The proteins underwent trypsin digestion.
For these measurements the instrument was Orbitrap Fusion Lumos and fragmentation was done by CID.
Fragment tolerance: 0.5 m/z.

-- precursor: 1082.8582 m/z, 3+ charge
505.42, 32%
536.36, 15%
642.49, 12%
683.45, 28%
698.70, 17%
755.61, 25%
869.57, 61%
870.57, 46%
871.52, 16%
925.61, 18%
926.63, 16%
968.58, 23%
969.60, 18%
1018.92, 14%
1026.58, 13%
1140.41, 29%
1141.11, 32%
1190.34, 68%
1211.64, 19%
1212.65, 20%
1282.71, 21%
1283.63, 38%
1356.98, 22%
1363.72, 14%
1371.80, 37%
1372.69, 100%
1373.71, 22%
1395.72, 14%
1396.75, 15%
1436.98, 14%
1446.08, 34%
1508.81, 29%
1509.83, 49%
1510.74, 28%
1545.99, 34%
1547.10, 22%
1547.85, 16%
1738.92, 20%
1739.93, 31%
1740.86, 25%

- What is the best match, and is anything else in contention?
  (tmt)-QFPC(cam)YTQQILTEHC(cam)NEVWFC(cam)K(tmt), secure

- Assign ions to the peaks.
  869.57	y4
1371.80	y8 or y19^2
505.42	b2
1508.81	y9
1140.41	b16^2
683.45	y3
968.58	y5
1282.71	b8 or b18^2
1738.92	y11 or b12
1211.64	y7
925.61	b5
969.60	y5 iso1
698.70	y14^3 or b9^2
1396.75	b9 iso1
536.36	y2
1018.92	b14^2
1395.72	b9
1026.58	b6

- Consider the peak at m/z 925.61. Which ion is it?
  Assignment for m/z 925.61: b5, i.e. the first 5 residues (QFPCY), charge 1+.

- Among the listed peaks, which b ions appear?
  b2, b5, b6, b9, b14 and b16.

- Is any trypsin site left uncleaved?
  No site was missed.

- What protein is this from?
  WD repeat-containing protein 26 (WDR26, Q9H7D7), residues 342 to 362.